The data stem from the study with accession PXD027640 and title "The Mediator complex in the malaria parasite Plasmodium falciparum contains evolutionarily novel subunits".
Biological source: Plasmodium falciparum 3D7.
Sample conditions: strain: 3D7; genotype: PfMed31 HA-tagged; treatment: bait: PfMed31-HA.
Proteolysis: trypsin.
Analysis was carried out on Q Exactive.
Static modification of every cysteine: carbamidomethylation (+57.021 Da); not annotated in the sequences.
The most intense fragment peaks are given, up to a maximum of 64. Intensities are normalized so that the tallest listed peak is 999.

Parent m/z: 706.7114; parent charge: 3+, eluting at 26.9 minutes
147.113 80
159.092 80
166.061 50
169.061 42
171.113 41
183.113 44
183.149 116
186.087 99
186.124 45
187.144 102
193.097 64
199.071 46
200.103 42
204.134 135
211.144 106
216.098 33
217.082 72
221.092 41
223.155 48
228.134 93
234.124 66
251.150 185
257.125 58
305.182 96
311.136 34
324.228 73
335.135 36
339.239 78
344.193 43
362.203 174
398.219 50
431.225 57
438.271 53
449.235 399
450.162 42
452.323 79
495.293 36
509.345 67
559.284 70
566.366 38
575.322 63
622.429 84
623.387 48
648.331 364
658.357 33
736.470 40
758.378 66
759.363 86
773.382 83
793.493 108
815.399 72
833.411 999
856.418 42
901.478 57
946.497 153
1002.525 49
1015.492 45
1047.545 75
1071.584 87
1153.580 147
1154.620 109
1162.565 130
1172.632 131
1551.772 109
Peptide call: GIKPILNGYDTIGQAQSGTGK [99%]
Formula: C92H152N26O31
Theoretical neutral mass: 2117.1117 Da
Explained intensity: 78%
Bonds covered: 15 of 20
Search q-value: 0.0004
From protein: RNA helicase (PF3D7_1468700, Q8IKF0)
Location: 53-73
Protein's organism: Plasmodium falciparum
Neutral mass: 2117.112 Da
What each peak is:
mz,ion
833.411,y(9)
449.235,y(5)
648.331,y(7)
362.203,y(4)
946.497,y(10)
204.134,y(2)
1172.632,b(11)
1162.565,y(12)
183.149,internal PI-28
1154.620,b(11)-18
793.493,b(8)
211.144,internal PI
186.087,internal GQ
305.182,y(3)
228.134,internal LN
1071.584,b(10)
759.363,y(8)-17
622.429,b(6)
147.113,y(1)
452.323,internal IKPI
339.239,internal IKP
1047.545,y(11)
324.228,internal PIL
217.082,internal DT
815.399,y(9)-18
559.284,y(6)-18
509.345,b(5)
758.378,y(8)-18
193.097,internal GY-28
257.125,internal GQA
431.225,y(5)-18
438.271,internal PILN
199.071,internal DT-18
186.124,y(2)-18
344.193,y(4)-18
200.103,internal QA
450.162,internal NGYD
171.113,b(2)
221.092,internal GY
736.470,b(7)
495.293,internal PILNG
335.135,internal NGY
658.357,internal PILNGY
216.098,internal QS